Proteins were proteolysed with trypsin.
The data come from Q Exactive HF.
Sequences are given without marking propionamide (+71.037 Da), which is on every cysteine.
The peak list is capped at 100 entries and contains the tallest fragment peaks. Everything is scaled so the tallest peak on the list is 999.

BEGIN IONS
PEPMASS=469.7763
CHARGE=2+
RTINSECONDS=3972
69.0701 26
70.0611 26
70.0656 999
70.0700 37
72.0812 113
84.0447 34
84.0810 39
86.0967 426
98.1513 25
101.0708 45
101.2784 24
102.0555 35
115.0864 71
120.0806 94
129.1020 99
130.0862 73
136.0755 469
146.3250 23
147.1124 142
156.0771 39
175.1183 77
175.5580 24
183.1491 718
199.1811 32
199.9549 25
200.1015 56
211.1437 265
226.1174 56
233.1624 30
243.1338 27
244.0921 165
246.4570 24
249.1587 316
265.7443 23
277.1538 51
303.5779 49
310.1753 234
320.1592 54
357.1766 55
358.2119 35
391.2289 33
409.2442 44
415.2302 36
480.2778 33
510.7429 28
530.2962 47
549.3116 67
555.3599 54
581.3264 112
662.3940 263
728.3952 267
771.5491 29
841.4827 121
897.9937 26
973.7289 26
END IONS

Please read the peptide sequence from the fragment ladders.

Precursor at m/z 469.7763 and 2+, hence neutral mass 937.538 Da.

Beginning at water plus a proton (19.018), read the y ions from the C-terminus:
y1 147.1124: +128.0946 = K
y2 310.1753: +163.0629 = Y
y3 409.2442: +99.0689 = V
y4 480.2778: +71.0336 = A
y5 581.3264: +101.0486 = T
y6 728.3952: +147.0688 = F
y7 841.4827: +113.0875 = L/I
From the last y ion up to MH+: 97.06 = P

From the N-terminus, the b series, with one proton (1.007) as its origin:
b2 211.1437: +210.1364 = a mass that would fit L/I + P
b3 358.2119: +147.0682 = F
b5 530.2962: +172.0843 = a mass that would fit A + T
Last b -> MH+ - H2O (whole peptide): 390.24 = an unresolved gap

Match: PLFTAVYK, calculated mass 937.527 Da. The masses do not tell L from I, so that choice is not read from the ladders.

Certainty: very likely
Fragment assignments: 70.0656 -> immonium P, 72.0812 -> immonium V, 84.0810 -> immonium K-NH3, 86.0967 -> immonium L/I, 120.0806 -> immonium F, 129.1020 -> y1-H2O, 130.0862 -> y1-NH3, 136.0755 -> immonium Y, 147.1124 -> y1, 183.1491 -> a2, 211.1437 -> b2, 310.1753 -> y2, 320.1592 -> int FTA, 358.2119 -> b3, 409.2442 -> y3, 480.2778 -> y4, 530.2962 -> b5, 581.3264 -> y5, 728.3952 -> y6, 841.4827 -> y7